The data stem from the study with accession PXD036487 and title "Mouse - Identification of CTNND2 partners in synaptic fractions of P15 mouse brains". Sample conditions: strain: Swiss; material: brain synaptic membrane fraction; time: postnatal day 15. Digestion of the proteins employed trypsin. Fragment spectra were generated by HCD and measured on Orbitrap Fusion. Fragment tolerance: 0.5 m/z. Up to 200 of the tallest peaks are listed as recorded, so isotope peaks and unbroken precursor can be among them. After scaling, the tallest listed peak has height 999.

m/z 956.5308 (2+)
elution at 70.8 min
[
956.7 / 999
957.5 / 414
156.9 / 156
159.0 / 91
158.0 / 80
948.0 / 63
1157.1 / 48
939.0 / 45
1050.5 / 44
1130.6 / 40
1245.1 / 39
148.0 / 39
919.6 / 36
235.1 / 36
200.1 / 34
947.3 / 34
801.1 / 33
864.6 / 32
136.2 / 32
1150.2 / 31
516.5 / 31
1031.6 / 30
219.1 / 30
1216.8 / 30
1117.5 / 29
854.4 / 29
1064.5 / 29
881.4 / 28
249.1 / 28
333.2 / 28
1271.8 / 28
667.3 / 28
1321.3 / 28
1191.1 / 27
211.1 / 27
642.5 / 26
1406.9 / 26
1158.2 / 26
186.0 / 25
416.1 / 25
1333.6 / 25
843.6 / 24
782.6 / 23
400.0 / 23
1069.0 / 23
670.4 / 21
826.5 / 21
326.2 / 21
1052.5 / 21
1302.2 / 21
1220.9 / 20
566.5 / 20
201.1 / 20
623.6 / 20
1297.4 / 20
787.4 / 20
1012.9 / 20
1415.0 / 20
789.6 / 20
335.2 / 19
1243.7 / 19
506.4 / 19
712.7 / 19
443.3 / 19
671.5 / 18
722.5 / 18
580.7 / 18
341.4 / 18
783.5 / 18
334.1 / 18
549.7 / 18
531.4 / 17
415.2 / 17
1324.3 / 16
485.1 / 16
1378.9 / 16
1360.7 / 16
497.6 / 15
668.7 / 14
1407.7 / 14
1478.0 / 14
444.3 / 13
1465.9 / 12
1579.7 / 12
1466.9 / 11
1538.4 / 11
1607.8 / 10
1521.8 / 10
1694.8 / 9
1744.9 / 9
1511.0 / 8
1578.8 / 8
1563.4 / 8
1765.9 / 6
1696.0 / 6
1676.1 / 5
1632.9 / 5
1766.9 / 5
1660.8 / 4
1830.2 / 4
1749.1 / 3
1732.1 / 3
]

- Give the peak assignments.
  156.9 a2, 948.0 precursor-H2O^2, 1130.6 b10, 200.1 y2-H2O, 864.6 y15^2, 136.2 imm. Y, 516.5 b9^2, 1031.6 b9, 881.4 y8, 1406.9 b12, 782.6 y7, 1243.7 b11, 506.4 y5, 341.4 b3, 1407.7 b12 M+1, 1579.7 a14, 1607.8 b14, 1694.8 b15, 1765.9 b16, 1766.9 b16 M+1, 1749.1 b16-NH3

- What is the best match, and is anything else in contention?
  IARLYLVSDVLYNSSAK (98%)

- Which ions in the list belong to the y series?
  y5, y7, y8 and y15.

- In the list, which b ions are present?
  b3, b9, b10, b11, b12, b14, b15 and b16.